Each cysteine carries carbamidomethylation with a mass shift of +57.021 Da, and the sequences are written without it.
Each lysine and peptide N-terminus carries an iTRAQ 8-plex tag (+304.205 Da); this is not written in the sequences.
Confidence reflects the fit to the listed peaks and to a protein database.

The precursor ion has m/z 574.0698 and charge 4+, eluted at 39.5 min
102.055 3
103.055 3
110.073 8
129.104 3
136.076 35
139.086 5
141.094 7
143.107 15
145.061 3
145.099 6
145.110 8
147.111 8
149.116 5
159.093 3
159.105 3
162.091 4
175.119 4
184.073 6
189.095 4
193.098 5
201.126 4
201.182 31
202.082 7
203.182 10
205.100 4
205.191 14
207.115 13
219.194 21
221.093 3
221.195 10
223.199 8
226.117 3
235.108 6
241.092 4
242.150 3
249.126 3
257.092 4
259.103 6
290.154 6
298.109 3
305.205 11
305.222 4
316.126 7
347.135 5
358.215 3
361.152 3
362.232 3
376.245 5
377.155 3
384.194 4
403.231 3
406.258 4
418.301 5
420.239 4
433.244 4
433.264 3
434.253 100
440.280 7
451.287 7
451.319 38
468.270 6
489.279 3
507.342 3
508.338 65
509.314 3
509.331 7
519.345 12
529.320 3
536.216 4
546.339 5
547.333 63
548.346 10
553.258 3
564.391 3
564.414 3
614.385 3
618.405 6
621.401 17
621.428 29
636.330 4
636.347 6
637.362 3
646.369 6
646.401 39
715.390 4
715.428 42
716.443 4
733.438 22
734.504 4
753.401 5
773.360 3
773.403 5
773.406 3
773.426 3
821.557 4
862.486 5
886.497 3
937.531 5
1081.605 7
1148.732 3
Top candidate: EIVSFGSGYGGNSLLGK (99%)
Modified residues: only the fixed ones | Formula: C89[13C]14H165N25[15N]2O31 | Calculated mass: 2292.2575 Da | Precursor error: -3.2 ppm | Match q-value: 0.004
What each peak is:
102.06 E immonium
136.08 Y immonium
145.06 internal GS
184.07 internal NS-H2O
193.10 internal GY-CO
202.08 internal NS
221.09 internal GY
235.11 internal SF
241.09 internal GNS-H2O
259.10 internal GNS
316.13 internal GGNS
406.26 a1
434.25 b1
451.32 y1
508.34 y2
519.35 a2
529.32 b2-H2O
547.33 b2
618.41 a3
621.43 y3
646.40 b3
715.43 b4-H2O
733.44 b4
734.50 y4
862.49 b5-H2O
937.53 b6

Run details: The material is from Felis catus. The sample: time: 7 days post-infection. The peptides result from digestion with trypsin. What were the spectra measured on? TripleTOF 5600.